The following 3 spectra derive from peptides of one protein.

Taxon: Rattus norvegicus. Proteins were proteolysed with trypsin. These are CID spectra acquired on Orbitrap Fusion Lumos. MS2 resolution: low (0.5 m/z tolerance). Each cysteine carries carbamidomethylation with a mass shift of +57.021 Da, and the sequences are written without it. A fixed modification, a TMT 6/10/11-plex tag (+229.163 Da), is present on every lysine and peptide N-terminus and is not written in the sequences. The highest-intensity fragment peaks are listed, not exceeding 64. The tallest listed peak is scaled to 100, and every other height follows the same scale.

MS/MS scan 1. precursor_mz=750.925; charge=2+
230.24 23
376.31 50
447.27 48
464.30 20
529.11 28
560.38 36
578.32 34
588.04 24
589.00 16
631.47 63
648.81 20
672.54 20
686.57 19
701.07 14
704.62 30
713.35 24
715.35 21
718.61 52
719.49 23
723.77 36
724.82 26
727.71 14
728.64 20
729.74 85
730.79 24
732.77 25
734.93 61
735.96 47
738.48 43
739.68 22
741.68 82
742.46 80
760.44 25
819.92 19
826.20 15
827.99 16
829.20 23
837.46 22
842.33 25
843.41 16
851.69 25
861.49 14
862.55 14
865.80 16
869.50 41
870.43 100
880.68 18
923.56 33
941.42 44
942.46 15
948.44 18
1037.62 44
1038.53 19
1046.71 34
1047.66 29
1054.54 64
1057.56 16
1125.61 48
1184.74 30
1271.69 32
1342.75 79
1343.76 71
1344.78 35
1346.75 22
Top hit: SFNYEALAK [confident, 99%]
Assignments:
  376.31 y1
  447.27 y2
  560.38 y3
  631.47 y4
  760.44 y5
  923.56 y6
  1037.62 y7
  1184.74 y8
  464.30 b2
  578.32 b3
  870.43 b5
  941.42 b6
  1054.54 b7
  1125.61 b8
  713.35 a4
  741.68 precursor-H2O^2
  942.46 b6 iso1
  1038.53 y7 iso1

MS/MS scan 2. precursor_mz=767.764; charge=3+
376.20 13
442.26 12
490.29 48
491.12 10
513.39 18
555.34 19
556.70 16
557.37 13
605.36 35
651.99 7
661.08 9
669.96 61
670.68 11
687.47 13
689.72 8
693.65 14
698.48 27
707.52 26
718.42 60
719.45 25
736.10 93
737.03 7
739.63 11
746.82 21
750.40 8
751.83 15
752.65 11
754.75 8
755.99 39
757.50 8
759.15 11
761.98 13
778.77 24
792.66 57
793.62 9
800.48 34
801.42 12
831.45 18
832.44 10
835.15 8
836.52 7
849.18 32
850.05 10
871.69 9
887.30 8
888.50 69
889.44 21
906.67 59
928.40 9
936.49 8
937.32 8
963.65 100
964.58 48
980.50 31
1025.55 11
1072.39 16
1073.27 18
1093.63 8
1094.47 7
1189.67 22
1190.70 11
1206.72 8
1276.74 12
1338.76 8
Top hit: SIVTGLYPESHGIIDNK [confident, 99%]
Assignments:
  376.20 y1
  490.29 y2
  605.36 y3
  718.42 y4
  831.45 y5
  888.50 y6
  1025.55 y7
  513.39 y7^2
  556.70 y8^2
  1338.76 y10
  669.96 y10^2
  751.83 y11^2
  836.52 y13^2
  887.30 y14^2
  936.49 y15^2
  687.47 b5
  800.48 b6
  1189.67 b9
  1276.74 b10
  707.52 b11^2
  736.10 b12^2
  792.66 b13^2
  849.18 b14^2
  906.67 b15^2
  698.48 b11-H2O^2
  963.65 b16^2 or b7
  761.98 precursor-H2O^3
  491.12 y2 iso1
  719.45 y4 iso1
  801.42 b6 iso1
  832.44 y5 iso1
  889.44 y6 iso1
  1190.70 b9 iso1

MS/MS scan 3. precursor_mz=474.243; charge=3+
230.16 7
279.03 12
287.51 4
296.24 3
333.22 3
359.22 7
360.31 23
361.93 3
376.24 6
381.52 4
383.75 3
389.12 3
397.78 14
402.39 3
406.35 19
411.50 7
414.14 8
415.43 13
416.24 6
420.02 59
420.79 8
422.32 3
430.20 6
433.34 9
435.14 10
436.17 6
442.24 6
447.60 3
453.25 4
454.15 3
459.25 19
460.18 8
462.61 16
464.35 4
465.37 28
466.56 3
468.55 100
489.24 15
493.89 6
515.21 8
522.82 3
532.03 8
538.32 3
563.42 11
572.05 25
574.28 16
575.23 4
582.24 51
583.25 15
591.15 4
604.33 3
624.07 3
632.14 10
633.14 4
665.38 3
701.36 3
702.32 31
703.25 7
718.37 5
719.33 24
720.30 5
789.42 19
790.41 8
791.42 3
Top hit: ETNQHFRPY [confident, 99%]
Assignments:
  279.03 y2
  435.14 y3
  582.24 y4
  719.33 y5
  360.31 y5^2
  359.22 b1
  574.28 b3
  702.32 b4
  420.02 b5^2
  572.05 b7^2
  442.24 b2-H2O
  468.55 precursor-H2O^3
  575.23 b3 iso1
  583.25 y4 iso1
  703.25 b4 iso1
  720.30 y5 iso1

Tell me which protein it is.
Ectonucleotide pyrophosphatase/phosphodiesterase family member 1 (Enpp1, Q924C3).

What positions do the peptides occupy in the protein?
SIVTGLYPESHGIIDNK (244-260), SFNYEALAK (450-458), ETNQHFRPY (464-472).

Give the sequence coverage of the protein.
4%, that is 35 of 906 residues.